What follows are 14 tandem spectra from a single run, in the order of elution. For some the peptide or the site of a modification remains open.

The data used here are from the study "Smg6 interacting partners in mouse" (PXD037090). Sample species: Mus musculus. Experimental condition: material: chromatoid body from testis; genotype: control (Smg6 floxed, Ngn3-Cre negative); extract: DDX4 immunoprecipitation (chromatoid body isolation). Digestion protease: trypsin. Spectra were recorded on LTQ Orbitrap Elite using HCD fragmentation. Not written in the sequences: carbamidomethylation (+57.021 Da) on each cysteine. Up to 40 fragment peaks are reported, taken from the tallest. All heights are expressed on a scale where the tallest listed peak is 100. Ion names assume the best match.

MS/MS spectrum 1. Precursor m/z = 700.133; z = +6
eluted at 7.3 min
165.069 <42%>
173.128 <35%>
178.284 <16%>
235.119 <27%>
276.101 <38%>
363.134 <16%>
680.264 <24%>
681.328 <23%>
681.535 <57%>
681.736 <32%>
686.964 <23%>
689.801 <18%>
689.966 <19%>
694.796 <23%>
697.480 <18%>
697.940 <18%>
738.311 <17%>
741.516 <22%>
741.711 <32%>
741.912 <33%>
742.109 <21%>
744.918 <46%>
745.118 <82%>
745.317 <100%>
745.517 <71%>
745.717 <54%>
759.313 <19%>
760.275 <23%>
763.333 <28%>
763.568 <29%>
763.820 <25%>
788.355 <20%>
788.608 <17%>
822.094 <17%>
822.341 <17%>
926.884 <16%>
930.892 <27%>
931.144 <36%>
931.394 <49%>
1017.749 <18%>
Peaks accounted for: 680.26 (y10++), 760.28 (y11++), 276.10 (b2+), 363.13 (b3+)
Sequences that fit:
1) M(ox)QSLPTTHPHPHSSSRPQSHTSNQCNQCTCSHHCR (confidence 0.60)

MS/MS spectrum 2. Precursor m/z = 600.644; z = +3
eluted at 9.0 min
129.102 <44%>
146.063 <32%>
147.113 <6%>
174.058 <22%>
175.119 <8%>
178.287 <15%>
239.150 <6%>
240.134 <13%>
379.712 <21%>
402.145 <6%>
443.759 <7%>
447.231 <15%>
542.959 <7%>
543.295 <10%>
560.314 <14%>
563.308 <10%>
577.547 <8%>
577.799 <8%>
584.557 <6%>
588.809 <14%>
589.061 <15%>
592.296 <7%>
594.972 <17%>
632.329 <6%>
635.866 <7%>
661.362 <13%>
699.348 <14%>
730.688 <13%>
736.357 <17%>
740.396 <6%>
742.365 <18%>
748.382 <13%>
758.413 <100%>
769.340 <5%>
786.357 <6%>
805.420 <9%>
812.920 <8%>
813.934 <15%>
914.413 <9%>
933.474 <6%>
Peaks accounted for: 175.12 (y1+), 447.23 (y4+), 560.31 (y5+), 661.36 (y6+), 758.41 (y7+), 379.71 (y7++), 443.76 (y8++), 635.87 (y11++), 813.93 (y14++), 542.96 (y14+++), 174.06 (b1+), 402.15 (b3+), 786.36 (b6+), 914.41 (b7+), 543.30 (y5-NH3+), 740.40 (y7-H2O+), 563.31 (y10-NH3++), 805.42 (y14-NH3++), 146.06 (a1+), 594.97 (precursor-NH3+++)
Sequences that fit:
1) (ac)-MNNQKQQKPTLSGQR (confidence 0.99)

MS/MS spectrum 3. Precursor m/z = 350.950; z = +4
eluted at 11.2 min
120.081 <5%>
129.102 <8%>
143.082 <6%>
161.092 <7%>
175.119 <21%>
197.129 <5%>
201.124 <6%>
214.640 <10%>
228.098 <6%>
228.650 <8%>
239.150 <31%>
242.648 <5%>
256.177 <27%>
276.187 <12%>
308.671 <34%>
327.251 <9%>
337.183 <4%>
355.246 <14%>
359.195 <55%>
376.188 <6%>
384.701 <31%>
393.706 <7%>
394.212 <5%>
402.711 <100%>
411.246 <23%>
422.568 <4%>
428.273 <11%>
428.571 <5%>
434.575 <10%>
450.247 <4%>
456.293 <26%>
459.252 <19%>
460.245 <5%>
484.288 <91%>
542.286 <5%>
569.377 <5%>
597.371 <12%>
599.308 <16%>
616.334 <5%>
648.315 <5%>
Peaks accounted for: 175.12 (y1+), 428.27 (y3+), 214.64 (y3++), 616.33 (y5+), 308.67 (y5++), 359.20 (y6++), 402.71 (y7++), 459.25 (y8++), 434.58 (y11+++), 256.18 (b2+), 355.25 (b3+), 484.29 (b4+), 242.65 (b4++), 597.37 (b5+), 411.25 (y3-NH3+), 542.29 (y4-NH3+), 599.31 (y5-NH3+), 393.71 (y7-H2O++), 450.25 (y8-H2O++), 239.15 (b2-NH3+), 120.08 (b2-NH3++), 327.25 (a3+), 456.29 (a4+), 569.38 (a5+), 201.12 (internal-LS)
Sequences that fit:
1) VRVELSTGMPRR (confidence 0.99)

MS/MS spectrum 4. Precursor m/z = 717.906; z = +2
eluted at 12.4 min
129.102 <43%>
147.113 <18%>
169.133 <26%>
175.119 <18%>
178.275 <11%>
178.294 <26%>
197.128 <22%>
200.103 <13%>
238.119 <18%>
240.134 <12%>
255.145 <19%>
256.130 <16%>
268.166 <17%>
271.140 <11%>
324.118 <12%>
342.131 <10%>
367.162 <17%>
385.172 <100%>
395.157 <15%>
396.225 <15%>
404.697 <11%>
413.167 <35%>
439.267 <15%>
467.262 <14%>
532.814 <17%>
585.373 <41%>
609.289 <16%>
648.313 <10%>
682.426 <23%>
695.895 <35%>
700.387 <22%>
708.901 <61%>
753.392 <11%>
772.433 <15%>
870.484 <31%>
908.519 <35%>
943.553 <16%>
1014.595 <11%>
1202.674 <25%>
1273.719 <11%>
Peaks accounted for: 175.12 (y1+), 585.37 (y5+), 682.43 (y6+), 908.52 (y8+), 532.81 (y9++), 753.39 (b6+), 255.15 (y2-NH3+), 708.90 (precursor-H2O++)
Sequences that fit:
1) QLERPEPLVTPR (confidence 0.90)

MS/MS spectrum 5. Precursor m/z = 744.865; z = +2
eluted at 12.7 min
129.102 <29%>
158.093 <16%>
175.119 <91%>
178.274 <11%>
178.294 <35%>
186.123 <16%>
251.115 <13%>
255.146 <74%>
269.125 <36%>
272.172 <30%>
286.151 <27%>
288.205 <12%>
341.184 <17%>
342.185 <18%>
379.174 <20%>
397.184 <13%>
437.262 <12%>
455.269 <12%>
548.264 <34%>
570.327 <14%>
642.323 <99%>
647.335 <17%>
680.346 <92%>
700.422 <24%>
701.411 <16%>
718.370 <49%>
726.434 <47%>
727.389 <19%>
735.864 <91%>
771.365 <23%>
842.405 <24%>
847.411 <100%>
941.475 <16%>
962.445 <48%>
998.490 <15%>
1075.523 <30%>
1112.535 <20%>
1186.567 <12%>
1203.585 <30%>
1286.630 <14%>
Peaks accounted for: 175.12 (y1+), 548.26 (y5+), 647.34 (y6+), 718.37 (y7+), 847.41 (y8+), 962.45 (y9+), 1075.52 (y10+), 1203.59 (y11+), 680.35 (y12++), 286.15 (b2+), 642.32 (b5+), 771.37 (b6+), 842.41 (b7+), 941.48 (b8+), 998.49 (b9+), 1112.54 (b10+), 158.09 (y1-NH3+), 1186.57 (y11-NH3+), 269.13 (b2-NH3+), 397.18 (b3-NH3+), 735.86 (precursor-H2O++)
Sequences that fit:
1) ERQLDEAVGNMAR (confidence 0.99)

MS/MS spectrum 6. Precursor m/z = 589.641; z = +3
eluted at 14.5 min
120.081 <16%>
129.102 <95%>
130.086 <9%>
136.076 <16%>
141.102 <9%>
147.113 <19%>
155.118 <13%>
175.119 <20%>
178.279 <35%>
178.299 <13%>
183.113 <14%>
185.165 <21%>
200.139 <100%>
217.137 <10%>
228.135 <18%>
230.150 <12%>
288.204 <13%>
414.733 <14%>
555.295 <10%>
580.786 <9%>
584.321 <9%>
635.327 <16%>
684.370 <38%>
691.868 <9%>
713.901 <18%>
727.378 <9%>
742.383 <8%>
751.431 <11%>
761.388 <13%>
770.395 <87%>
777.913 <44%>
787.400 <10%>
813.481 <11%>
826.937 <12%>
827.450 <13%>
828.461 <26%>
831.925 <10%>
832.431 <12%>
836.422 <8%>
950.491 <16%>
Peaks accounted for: 147.11 (y1+), 751.43 (y6+), 684.37 (y11++), 770.40 (y13++), 826.94 (y14++), 228.14 (b2+), 129.10 (y1-H2O+), 130.09 (y1-NH3+), 761.39 (y13-H2O++), 200.14 (a2+), 120.08 (Imm-F)
Sequences that fit:
1) NIGDERTMVFVETKK (confidence 0.90)

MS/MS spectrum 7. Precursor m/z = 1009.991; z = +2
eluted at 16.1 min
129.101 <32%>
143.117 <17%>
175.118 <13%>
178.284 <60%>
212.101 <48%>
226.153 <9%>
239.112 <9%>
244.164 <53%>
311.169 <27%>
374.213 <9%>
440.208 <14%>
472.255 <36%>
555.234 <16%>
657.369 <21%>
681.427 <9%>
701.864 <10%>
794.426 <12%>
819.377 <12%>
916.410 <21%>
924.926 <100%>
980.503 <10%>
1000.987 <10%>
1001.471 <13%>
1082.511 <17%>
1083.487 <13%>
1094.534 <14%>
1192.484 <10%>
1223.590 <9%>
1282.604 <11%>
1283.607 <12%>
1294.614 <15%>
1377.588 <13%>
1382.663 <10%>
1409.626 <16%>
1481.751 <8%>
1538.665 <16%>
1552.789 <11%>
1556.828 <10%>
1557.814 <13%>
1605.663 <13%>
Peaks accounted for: 244.16 (y2+), 472.26 (y4+), 657.37 (y6+), 794.43 (y7+), 980.50 (y8+), 1094.53 (y9+), 1223.59 (y10+), 1294.61 (y11+), 1409.63 (y12+), 1538.67 (y13+), 819.38 (y14++), 924.93 (y16++), 129.10 (y1-H2O+), 226.15 (y2-H2O+), 916.41 (y16-NH3++), 143.12 (a2+), 1000.99 (precursor-H2O++), 1001.47 (precursor-NH3++), 212.10 (internal-PN), 311.17 (internal-PNV), 440.21 (internal-PNVE), 555.23 (internal-PNVED)
Sequences that fit:
1) GIPNVEDAENWHGKPMPK (confidence 0.99)

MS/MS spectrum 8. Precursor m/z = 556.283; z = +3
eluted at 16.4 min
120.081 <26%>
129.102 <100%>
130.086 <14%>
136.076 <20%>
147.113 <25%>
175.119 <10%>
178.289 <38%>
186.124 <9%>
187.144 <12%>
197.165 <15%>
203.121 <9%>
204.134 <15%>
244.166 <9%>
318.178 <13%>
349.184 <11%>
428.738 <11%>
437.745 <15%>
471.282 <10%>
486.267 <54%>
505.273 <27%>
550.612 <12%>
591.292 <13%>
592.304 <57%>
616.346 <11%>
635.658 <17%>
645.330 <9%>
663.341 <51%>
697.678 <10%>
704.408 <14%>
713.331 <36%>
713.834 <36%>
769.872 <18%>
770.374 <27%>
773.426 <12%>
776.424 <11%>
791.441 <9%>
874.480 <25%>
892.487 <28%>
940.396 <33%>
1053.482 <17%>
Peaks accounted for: 147.11 (y1+), 204.13 (y2+), 318.18 (y3+), 486.27 (y5+), 713.33 (y12++), 769.87 (y13++), 591.29 (b9++), 129.10 (y1-H2O+), 130.09 (y1-NH3+), 186.12 (y2-H2O+), 550.61 (precursor-NH3+++), 120.08 (Imm-F), 136.08 (Imm-Y), 713.83 (y12++ 13C), 770.37 (y13++ 13C)
Sequences that fit:
1) KLWGDRYFDPANGK (confidence 0.90)

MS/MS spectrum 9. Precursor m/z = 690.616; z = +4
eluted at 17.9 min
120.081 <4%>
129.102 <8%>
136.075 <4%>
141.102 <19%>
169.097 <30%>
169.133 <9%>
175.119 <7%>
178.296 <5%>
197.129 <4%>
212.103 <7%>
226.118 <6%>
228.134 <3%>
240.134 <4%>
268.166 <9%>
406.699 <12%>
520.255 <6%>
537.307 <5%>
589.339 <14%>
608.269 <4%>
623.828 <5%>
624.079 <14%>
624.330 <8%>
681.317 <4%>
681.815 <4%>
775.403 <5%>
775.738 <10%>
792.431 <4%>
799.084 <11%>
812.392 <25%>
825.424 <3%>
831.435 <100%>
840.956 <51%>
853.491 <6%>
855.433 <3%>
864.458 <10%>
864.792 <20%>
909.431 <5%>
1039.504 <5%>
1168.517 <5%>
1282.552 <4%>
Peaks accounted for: 175.12 (y1+), 537.31 (y10++), 792.43 (y16++), 840.96 (y17++), 775.40 (y23+++), 799.08 (y24+++), 831.44 (y25+++), 623.83 (y25++++), 864.46 (y26+++), 169.10 (b2+), 268.17 (b3+), 141.10 (a2+), 169.13 (internal-PV-CO), 197.13 (internal-PV), 228.13 (internal-VAG), 240.13 (internal-PAA), 624.08 (y25++++ 13C), 624.33 (y25++++ 13C2), 775.74 (y23+++ 13C), 864.79 (y26+++ 13C)
Sequences that fit:
1) APVPAAATREDPPAVAGDRDALLAATSR (confidence 0.90)

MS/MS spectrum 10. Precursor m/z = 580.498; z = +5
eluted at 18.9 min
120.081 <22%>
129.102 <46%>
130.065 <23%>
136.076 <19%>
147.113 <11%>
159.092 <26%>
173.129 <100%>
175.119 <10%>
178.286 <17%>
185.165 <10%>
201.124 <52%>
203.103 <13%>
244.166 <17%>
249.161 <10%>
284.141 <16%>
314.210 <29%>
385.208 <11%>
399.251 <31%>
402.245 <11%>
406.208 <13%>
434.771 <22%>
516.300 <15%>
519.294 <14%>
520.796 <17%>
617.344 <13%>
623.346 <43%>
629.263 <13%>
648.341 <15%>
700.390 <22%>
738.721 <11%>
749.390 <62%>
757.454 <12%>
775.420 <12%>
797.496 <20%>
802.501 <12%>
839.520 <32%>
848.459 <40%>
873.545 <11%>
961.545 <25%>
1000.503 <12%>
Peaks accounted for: 147.11 (y1+), 244.17 (y2+), 797.50 (y7+), 399.25 (y7++), 434.77 (y8++), 520.80 (y10++), 623.35 (y17+++), 201.12 (b2+), 129.10 (y1-H2O+), 385.21 (b4-H2O+), 173.13 (a2+), 203.10 (internal-TT), 284.14 (internal-PW), 629.26 (internal-PWTED), 120.08 (Imm-F), 159.09 (Imm-W)
Sequences that fit:
1) TVTTPWTEDPRLFADQGDAPAEKKPK (confidence 0.90)

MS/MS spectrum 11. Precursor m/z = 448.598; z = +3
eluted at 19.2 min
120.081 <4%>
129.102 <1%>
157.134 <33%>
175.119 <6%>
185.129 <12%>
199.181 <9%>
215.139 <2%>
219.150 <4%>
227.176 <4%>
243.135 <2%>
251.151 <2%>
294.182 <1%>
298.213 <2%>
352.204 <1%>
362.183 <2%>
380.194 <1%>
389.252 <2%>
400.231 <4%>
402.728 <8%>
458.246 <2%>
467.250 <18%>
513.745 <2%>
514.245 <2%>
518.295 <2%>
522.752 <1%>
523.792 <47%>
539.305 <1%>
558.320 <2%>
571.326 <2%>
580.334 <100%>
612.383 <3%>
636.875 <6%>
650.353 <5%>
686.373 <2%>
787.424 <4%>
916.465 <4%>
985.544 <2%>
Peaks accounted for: 175.12 (y1+), 400.23 (y3+), 352.20 (y5++), 402.73 (y6++), 467.25 (y7++), 523.79 (y8++), 580.33 (y9++), 636.88 (y10++), 185.13 (b2+), 298.21 (b3+), 539.31 (y4-NH3+), 686.37 (y5-NH3+), 787.42 (y6-NH3+), 916.47 (y7-NH3+), 458.25 (y7-H2O++), 571.33 (y9-H2O++), 157.13 (a2+), 199.18 (internal-LL-CO), 215.14 (internal-LE-CO), 227.18 (internal-LL), 243.14 (internal-LE), 120.08 (Imm-F)
Sequences that fit:
1) ALLLETFRPQR (confidence 0.99)

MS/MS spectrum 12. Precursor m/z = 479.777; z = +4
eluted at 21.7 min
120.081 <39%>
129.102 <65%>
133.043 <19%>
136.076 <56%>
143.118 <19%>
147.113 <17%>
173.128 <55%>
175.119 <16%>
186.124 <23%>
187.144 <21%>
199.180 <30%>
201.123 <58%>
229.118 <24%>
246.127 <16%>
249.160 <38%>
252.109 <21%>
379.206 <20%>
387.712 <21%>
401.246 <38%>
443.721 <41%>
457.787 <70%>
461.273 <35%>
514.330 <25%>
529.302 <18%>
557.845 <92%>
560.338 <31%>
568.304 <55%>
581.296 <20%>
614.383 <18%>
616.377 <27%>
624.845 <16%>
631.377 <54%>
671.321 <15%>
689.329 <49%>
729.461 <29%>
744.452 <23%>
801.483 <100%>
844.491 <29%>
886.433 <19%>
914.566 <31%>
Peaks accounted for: 147.11 (y1+), 461.27 (y4+), 560.34 (y5+), 631.38 (y6+), 801.48 (y8+), 401.25 (y8++), 914.57 (y9+), 457.79 (y9++), 514.33 (y10++), 557.85 (y11++), 614.38 (y12++), 186.12 (b2+), 529.30 (b5+), 689.33 (b6+), 129.10 (y1-H2O+), 671.32 (b6-H2O+), 173.13 (internal-IS-CO), 201.12 (internal-IS), 133.04 (Imm-C(cam))
Sequences that fit:
1) GKTIECISLIGLAVGKEK (confidence 0.99)

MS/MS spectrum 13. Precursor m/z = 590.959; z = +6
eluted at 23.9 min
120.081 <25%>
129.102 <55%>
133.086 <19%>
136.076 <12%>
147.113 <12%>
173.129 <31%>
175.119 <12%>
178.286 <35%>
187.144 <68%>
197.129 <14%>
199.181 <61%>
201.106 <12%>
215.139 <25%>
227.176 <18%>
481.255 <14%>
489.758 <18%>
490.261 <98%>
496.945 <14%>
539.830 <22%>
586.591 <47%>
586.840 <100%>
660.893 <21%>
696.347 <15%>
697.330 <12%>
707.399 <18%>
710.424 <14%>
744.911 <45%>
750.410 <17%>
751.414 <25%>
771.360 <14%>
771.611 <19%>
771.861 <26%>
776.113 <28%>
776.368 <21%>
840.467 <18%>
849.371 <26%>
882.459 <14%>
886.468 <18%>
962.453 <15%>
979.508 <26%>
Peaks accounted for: 175.12 (y1+), 849.37 (y6+), 962.45 (y7+), 696.35 (y11++), 227.18 (b2+), 199.18 (a2+), 120.08 (Imm-F), 136.08 (Imm-Y)
Sequences that fit:
1) LITLEEEMTKYKPESDELTAEKITEFCHR (confidence 0.60)

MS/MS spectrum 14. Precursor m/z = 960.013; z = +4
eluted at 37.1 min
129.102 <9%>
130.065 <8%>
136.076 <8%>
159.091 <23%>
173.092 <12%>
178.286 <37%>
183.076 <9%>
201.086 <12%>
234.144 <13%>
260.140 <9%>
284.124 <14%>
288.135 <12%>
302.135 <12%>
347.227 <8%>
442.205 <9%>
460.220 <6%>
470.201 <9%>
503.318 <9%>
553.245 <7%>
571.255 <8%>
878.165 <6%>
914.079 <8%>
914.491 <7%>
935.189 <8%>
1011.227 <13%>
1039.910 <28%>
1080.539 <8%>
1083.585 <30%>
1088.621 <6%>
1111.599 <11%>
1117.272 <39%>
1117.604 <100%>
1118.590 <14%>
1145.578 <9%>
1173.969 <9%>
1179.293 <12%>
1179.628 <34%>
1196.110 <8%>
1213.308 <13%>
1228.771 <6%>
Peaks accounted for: 234.14 (y2+), 347.23 (y3+), 503.32 (y5+), 1228.77 (y12+), 935.19 (y26+++), 1039.91 (y29+++), 1083.59 (y30+++), 1117.27 (y31+++), 1179.29 (y32+++), 201.09 (b2+), 302.14 (b3+), 129.10 (y1-H2O+), 183.08 (b2-H2O+), 284.12 (b3-H2O+), 470.20 (b4-H2O+), 571.26 (b5-H2O+), 173.09 (a2+), 260.14 (internal-TW-CO), 288.14 (internal-TW), 460.22 (internal-ATWT), 159.09 (Imm-W), 1117.60 (y31+++ 13C), 1179.63 (y32+++ 13C)
Sequences that fit:
1) EATWTMSNITAGRQDQIQQVVNHGLVPFLVGVLSK (confidence 0.90)